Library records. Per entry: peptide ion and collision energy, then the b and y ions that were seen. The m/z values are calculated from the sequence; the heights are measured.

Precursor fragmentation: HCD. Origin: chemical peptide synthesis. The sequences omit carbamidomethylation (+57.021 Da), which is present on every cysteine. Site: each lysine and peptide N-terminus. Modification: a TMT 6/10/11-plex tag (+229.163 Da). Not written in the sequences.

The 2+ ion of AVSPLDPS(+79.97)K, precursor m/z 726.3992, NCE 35
301.207 39 b1
376.276 32 y1
400.276 45 b2
487.308 46 b3
543.274 1 y2
640.327 8 y3
697.445 7 b5
812.472 100 b6

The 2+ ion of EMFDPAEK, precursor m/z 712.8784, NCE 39
337.208 2 y4++
359.213 68 b1
376.276 44 y1
490.253 28 b2
505.318 14 y2
576.355 6 y3
637.322 11 b3
673.408 100 y4
752.349 81 b4
788.435 5 y5
849.401 2 b5
920.439 3 b6
935.504 3 y6
1049.481 3 b7
1066.544 4 y7

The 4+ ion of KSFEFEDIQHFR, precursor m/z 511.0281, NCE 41
175.119 32 y1
230.127 11 y3++
294.218 4 b1++
322.187 28 y2
337.734 12 b2++
350.698 2 y5++
411.268 23 b3++
459.246 41 y3
475.789 100 b4++
549.323 31 b5++
587.305 32 y4
613.845 27 b6++
671.358 91 b7++
700.389 8 y5
727.900 1 b8++
815.416 7 y6
944.458 3 y7
950.571 4 b4
1091.527 1 y8
1341.709 3 b7